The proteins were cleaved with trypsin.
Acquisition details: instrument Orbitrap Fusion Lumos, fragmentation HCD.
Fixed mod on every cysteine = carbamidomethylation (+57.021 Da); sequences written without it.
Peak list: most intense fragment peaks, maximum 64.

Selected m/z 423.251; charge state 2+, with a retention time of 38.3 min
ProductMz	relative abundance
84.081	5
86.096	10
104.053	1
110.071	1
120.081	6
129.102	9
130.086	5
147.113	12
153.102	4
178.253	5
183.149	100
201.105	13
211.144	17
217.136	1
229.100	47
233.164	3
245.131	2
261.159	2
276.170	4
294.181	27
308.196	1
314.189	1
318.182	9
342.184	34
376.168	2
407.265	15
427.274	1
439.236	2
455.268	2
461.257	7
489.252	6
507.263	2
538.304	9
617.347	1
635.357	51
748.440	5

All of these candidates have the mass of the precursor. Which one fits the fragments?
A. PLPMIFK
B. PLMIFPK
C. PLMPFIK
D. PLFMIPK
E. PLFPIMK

Option A, PLPMIFK. Matched b and y ion counts: 10 for A, 7 for B, 8 for C, 6 for D and 6 for E.

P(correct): 99%
Peak labels:
| m/z | ion |
|---|---|
| 84.081 | Imm-K-NH3 |
| 86.096 | Imm-L/I |
| 104.053 | Imm-M |
| 120.081 | Imm-F |
| 129.102 | y1-H2O |
| 130.086 | y1-NH3 |
| 147.113 | y1 |
| 183.149 | a2 |
| 201.105 | PM-CO internal |
| 211.144 | b2 |
| 217.136 | MI-CO internal |
| 229.100 | PM internal |
| 233.164 | IF-CO internal |
| 245.131 | MI internal |
| 261.159 | IF internal |
| 276.170 | y2-H2O |
| 294.181 | y2 |
| 308.196 | b3 |
| 318.182 | y5++ |
| 342.184 | LPM internal |
| 407.265 | y3 |
| 439.236 | b4 |
| 455.268 | LPMI internal |
| 489.252 | PMIF internal |
| 538.304 | y4 |
| 635.357 | y5 |
| 748.440 | y6 |